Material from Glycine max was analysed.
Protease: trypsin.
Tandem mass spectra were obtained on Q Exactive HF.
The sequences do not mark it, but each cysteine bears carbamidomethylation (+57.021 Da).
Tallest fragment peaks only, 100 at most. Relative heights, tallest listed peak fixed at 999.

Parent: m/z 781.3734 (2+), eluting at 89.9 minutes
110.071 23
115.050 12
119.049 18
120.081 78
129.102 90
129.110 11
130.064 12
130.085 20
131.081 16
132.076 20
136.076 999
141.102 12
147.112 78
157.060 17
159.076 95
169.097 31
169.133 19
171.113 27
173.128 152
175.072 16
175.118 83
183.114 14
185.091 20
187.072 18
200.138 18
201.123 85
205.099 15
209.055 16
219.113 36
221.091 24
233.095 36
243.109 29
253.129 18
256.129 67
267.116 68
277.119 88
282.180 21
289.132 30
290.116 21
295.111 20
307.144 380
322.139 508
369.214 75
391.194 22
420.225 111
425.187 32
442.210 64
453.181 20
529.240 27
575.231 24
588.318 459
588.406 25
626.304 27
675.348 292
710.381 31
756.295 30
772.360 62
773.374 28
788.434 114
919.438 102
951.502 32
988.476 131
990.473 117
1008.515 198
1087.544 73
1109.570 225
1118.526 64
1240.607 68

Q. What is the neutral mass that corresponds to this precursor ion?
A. By the relation M = (m/z − 1.00728) × 2, M is 1560.732 Da.

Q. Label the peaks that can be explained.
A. 147.112: y1 +K, 307.144: y2 +C, 420.225: y3 +I, 588.318: y5 +PA, 675.348: y6 +S, 788.434: y7 +I, 951.502: y8 +Y, 1008.515: y9 +G, 1109.570: y10 +T, 1240.607: y11 +M, 159.076: b2 +TG, 322.139: b3 +Y, 453.181: b4 +M, 129.102: y1-H2O, 130.085: y1-NH3, 289.132: y2-H2O, 290.116: y2-NH3, 756.295: b7-H2O, 131.081: a2, 425.187: a4, 772.360: prec-H2O++, 141.102: int(PA-CO), 169.097: int(PA), 173.128: int(IS-CO), 183.114: int(IS-H2O), 185.091: int(SP), 201.123: int(IS), 205.099: int(MT-CO), 221.091: int(GY), 233.095: int(MT), 256.129: int(SPA), 267.116: int(YM-CO), 282.180: int(PAI), 295.111: int(YM), 369.214: int(ISPA), 442.210: int(PAIC), 136.076: Imm-Y

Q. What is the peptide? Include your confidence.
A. TGYMTGYISPAICK (confidence 99%)

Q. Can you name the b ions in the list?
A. b2, b3 and b4.

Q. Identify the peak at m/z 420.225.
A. The peak at m/z 420.225 comes from y3, that is, the last 3 residues (ICK), charge 1+.

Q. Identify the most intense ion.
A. m/z 136.076: Imm-Y, the immonium ion of tyrosine.